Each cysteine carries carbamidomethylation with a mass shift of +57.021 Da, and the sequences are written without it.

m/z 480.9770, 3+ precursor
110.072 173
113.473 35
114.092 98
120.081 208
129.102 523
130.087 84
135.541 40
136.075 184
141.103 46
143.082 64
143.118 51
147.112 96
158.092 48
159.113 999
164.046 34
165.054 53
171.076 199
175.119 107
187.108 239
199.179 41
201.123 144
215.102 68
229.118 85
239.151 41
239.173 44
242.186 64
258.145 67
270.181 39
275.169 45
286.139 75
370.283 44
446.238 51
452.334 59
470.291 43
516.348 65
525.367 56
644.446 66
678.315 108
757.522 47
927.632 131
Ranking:
1. SVVDIGLIKLKQK (confidence 99%)
Formula: C66H121N17O18
Calculated mass: 1439.9076 Da
Precursor mass error: +1.1 ppm
Protein: Haptoglobin (Hp, P06866)
Measured neutral mass: 1439.909 Da
Order not shown by the fragments: S1-V2, V3-I5, G6-L7, L10-K11
Peak identities: y1-H2O at 129.10, y1-NH3 at 130.09, y1 at 147.11, a2 at 159.11, b2 at 187.11, y2-NH3 at 258.15, y2 at 275.17, DIG internal at 286.14, KLK internal at 370.28, y4 at 516.35, y5 at 644.45, y6 at 757.52, y8 at 927.63

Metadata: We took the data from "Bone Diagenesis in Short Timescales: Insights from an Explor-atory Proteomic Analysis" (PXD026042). This one is from Rattus rattus. Recorded for this sample: material: limb bone; extract: acid-insoluble guanidine hydrochloride extract. Enzyme: trypsin. Analysis was carried out on Q Exactive HF.